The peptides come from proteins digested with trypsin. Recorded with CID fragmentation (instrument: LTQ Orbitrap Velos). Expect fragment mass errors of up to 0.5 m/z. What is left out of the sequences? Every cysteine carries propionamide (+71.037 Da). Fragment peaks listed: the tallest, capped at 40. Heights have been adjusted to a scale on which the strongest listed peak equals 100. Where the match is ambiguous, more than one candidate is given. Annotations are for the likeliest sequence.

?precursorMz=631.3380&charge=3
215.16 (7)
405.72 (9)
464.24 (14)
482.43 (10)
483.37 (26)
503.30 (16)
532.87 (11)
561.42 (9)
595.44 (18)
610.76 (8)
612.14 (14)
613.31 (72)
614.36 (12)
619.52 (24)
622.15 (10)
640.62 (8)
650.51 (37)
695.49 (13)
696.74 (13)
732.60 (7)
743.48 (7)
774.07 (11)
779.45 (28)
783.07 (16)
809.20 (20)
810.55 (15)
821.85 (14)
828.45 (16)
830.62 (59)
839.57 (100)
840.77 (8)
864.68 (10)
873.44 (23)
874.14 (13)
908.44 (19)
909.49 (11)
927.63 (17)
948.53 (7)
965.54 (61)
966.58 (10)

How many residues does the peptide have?
A total of 18 residues.

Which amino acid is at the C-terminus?
It is lysine (K).

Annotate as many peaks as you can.
  503.30 y4
  650.51 y5
  779.45 y6
  908.44 y7
  965.54 y8
  532.87 y9^2
  561.42 y10^2
  612.14 y11^2
  640.62 y12^2
  732.60 y14^2
  783.07 y15^2
  839.57 y16^2
  215.16 b2
  828.45 b9
  927.63 b10
  464.24 b10^2
  622.15 b13^2
  695.49 b14^2
  809.20 b16^2
  873.44 b17^2
  948.53 y8-17
  774.07 y15-18^2
  830.62 y16-18^2
  595.44 b6-18
  810.55 b9-18
  864.68 b17-18^2
  613.31 b6 or b13-18^2
  909.49 y7 iso1
  966.58 y8 iso1

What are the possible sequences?
1. TILTALGTGVGEEFNLEK, 99%